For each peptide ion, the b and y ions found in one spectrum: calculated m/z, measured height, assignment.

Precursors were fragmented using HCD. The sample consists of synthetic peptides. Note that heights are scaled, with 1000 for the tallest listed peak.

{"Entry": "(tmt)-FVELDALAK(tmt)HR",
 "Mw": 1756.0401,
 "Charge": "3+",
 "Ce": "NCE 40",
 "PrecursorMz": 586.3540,
 "peakList": {"175.119": [1000, "y1"], "312.178": [80, "y2"], "370.740": [40, "y4^2"], "377.239": [230, "b1"], "462.801": [520, "y6^2"], "476.307": [130, "b2"], "520.314": [10, "y7^2"], "576.856": [70, "y8^2"], "605.350": [230, "b3"], "641.377": [40, "y9^2"], "669.436": [30, "y3"], "690.912": [60, "y10^2"], "718.434": [70, "b4"], "723.442": [120, "b9^2"], "740.473": [60, "y4"], "833.461": [310, "b5"], "853.557": [30, "y5"], "904.498": [110, "b6"], "924.594": [40, "y6"], "1017.582": [340, "b7"], "1039.621": [40, "y7"], "1088.619": [30, "b8"], "1152.705": [20, "y8"], "1281.748": [30, "y9"]}}

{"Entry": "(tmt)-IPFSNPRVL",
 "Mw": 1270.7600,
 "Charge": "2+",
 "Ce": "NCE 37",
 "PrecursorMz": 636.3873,
 "peakList": {"231.170": [60, "y2"], "343.254": [690, "b1"], "465.264": [30, "y8^2"], "484.324": [110, "y4"], "521.306": [150, "b7^2"], "570.840": [20, "b8^2"], "587.375": [40, "b3"], "598.367": [30, "y5"], "674.407": [50, "b4"], "685.399": [50, "y6"], "788.450": [140, "b5"], "832.468": [50, "y7"], "929.520": [1000, "y8"]}}

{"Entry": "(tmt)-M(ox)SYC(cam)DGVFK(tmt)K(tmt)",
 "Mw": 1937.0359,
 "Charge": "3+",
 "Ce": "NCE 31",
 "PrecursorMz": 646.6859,
 "peakList": {"367.270": [30, "y2^2"], "376.276": [90, "y1"], "377.206": [50, "b1"], "440.805": [100, "y3^2"], "464.238": [20, "b2"], "490.339": [20, "y4^2"], "518.850": [1000, "y5^2"], "576.363": [20, "y6^2"], "656.378": [40, "y7^2"], "733.534": [30, "y2"], "737.910": [120, "y8^2"], "781.426": [160, "y9^2"], "880.602": [60, "y3"], "902.359": [200, "b5"], "959.380": [20, "b6"], "1036.692": [10, "y5"], "1058.448": [20, "b7"]}}

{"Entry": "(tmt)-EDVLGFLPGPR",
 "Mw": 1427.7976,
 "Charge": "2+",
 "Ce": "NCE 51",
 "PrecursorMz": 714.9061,
 "peakList": {"175.119": [120, "y1"], "272.172": [60, "y2"], "329.193": [40, "y3"], "359.213": [170, "b1"], "426.246": [180, "y4"], "474.240": [1000, "b2"], "539.330": [20, "y5"], "573.308": [350, "b3"], "686.398": [190, "y6"], "743.420": [330, "y7"], "856.504": [20, "y8"], "890.482": [30, "b6"], "955.572": [30, "y9"]}}